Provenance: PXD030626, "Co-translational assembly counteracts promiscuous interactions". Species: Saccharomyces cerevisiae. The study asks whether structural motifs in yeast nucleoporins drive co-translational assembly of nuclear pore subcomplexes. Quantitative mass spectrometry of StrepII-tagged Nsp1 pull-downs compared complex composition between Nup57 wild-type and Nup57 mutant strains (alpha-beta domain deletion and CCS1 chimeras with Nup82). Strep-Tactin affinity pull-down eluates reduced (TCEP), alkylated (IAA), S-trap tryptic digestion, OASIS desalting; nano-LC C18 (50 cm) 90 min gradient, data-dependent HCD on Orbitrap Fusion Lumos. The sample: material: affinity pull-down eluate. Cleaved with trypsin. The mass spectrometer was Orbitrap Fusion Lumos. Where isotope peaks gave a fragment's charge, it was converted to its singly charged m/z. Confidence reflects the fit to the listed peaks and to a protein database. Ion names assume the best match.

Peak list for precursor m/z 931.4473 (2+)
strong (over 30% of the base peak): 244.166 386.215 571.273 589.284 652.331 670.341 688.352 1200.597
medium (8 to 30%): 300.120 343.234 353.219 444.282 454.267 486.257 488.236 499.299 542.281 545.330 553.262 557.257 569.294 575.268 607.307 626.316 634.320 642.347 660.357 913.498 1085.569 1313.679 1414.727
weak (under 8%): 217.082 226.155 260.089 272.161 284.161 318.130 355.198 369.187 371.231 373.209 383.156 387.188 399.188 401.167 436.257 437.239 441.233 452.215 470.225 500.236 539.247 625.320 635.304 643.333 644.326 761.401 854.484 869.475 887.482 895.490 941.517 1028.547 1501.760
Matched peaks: 386.215 -> y3; 499.299 -> y4; 854.484 -> y7; 941.517 -> y8; 1028.547 -> y9; 1085.569 -> y10; 1200.597 -> y11; 1313.679 -> y12; 1414.727 -> y13; 1501.760 -> y14; 260.089 -> b3; 369.187 -> y3-NH3; 387.188 -> internal TLDG
Match: SGDTSTLDGSSQNIIPNR [high, 99%]
Mods: none
Bonds covered: 11 of 17
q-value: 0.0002
Protein: Protein SOK1 (SOK1, P40317)
Position in protein: 73-90
Taxon: Saccharomyces cerevisiae
Neutral mass: 1860.880 Da